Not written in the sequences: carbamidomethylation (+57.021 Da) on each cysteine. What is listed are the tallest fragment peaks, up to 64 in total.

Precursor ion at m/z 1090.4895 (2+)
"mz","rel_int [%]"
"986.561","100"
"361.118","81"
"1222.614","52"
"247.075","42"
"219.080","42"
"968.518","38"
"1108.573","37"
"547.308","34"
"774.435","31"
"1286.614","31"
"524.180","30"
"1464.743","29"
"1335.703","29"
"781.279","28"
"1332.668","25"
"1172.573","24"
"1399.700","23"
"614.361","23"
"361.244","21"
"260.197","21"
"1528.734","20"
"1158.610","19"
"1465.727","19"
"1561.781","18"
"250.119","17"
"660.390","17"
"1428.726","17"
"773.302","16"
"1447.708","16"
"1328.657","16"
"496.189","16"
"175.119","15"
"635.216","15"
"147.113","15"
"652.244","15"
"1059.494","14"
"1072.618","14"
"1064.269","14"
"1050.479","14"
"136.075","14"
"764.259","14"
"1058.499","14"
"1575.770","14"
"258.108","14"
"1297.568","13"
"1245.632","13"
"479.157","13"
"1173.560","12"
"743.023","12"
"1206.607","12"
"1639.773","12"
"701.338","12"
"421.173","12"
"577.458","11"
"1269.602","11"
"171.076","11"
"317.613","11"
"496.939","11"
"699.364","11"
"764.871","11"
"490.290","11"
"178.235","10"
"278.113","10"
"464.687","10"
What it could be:
#1 DMNYQEINGM(ox)GHNLGETLK (confidence 0.99)
Modified residues: oxidation on M10 | Monoisotopic mass: 2178.9674 Da | Cleavages seen: 15 of 18 | Precursor neutral mass: 2178.964 Da | Order not shown by the fragments: D1-M2, G9-M10, G11-H12
Labelled peaks: 361.118 b3; 1222.614 y12-CH4SO; 247.075 b2; 219.080 a2; 968.518 y9; 1108.573 y11-CH4SO; 547.308 y5; 774.435 y7; 1286.614 y12; 524.180 b4; 1464.743 y14-CH4SO; 1335.703 y13-CH4SO; 781.279 b6; 1172.573 y11; 1399.700 y13; 361.244 y3; 260.197 y2; 1528.734 y14; 250.119 NY-CO internal; 660.390 y6; 496.189 a4; 635.216 b5-NH3; 147.113 y1; 652.244 b5; 136.075 imm. Y; 764.259 b6-NH3; 258.108 QE internal; 1639.773 y15-NH3; 421.173 YQE internal; 764.871 y14²⁺; 490.290 y4; 278.113 NY internal
Looks chimeric with: VSGVQM(ox)TQSSGDPGSSSGILIR/2 at m/z 1090.03, with 175.119 y1; 986.561 y10; 1158.610 y12; 1332.668 y14; 1561.781 y16

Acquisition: The material is from Prevotella intermedia ATCC 25611 = DSM 20706. Sample conditions: strain: ATCC 25611. Proteins were proteolysed with trypsin. Instrument used: Orbitrap Fusion Lumos.